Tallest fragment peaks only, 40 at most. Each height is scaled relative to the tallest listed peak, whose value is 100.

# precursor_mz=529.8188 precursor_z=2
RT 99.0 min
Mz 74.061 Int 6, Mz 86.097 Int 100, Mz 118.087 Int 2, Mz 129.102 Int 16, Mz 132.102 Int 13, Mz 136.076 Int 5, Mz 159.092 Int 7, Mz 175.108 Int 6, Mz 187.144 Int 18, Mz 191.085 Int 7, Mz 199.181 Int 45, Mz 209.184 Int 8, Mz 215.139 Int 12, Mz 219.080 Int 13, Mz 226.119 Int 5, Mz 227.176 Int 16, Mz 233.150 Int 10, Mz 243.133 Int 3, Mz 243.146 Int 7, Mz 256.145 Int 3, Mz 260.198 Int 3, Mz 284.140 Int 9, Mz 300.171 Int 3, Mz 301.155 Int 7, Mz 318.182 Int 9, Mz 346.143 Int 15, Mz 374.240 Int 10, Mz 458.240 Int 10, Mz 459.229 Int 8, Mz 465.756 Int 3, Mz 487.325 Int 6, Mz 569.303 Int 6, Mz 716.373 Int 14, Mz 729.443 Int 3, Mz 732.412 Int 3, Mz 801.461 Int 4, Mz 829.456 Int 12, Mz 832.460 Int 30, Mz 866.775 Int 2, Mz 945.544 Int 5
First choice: ILCELINKL (very strong, 99%)
PTMs: none
Formula: C48H87N11O13S
Calculated monoisotopic mass: 1057.6206 Da
Precursor mass error: +2.4 ppm
Matched intensity: 59%
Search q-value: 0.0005
Source protein: Calponin-3 (CNN3, Q15417)
Position in protein: 57-65
Measured neutral mass: 1057.623 Da
Interpreted peaks:
Mz 74.061 Int 6 n/a, Mz 86.097 Int 100 imm(L/I), Mz 118.087 Int 2 n/a, Mz 129.102 Int 16 n/a, Mz 132.102 Int 13 y1, Mz 136.076 Int 5 n/a, Mz 159.092 Int 7 n/a, Mz 175.108 Int 6 n/a, Mz 187.144 Int 18 n/a, Mz 191.085 Int 7 n/a, Mz 199.181 Int 45 a2, Mz 209.184 Int 8 n/a, Mz 215.139 Int 12 int EL-CO, Mz 219.080 Int 13 n/a, Mz 226.119 Int 5 n/a, Mz 227.176 Int 16 b2, Mz 233.150 Int 10 n/a, Mz 243.133 Int 3 int EL, Mz 243.146 Int 7 int NK, Mz 256.145 Int 3 n/a, Mz 260.198 Int 3 y2, Mz 284.140 Int 9 n/a, Mz 300.171 Int 3 n/a, Mz 301.155 Int 7 n/a, Mz 318.182 Int 9 n/a, Mz 346.143 Int 15 int LCE, Mz 374.240 Int 10 y3, Mz 458.240 Int 10 n/a, Mz 459.229 Int 8 b4, Mz 465.756 Int 3 n/a, Mz 487.325 Int 6 y4, Mz 569.303 Int 6 n/a, Mz 716.373 Int 14 n/a, Mz 729.443 Int 3 n/a, Mz 732.412 Int 3 n/a, Mz 801.461 Int 4 n/a, Mz 829.456 Int 12 n/a, Mz 832.460 Int 30 y7, Mz 866.775 Int 2 n/a, Mz 945.544 Int 5 y8

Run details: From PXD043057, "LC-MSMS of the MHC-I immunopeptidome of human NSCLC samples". organism=Homo sapiens. Sample conditions: material: lung tumor tissue; clinical group: non-small cell lung carcinoma; extract: MHC class I immunoprecipitation (W6/32), eluted peptides. Peptides analyzed as is, no protease digest. Source instrument: orbitrap.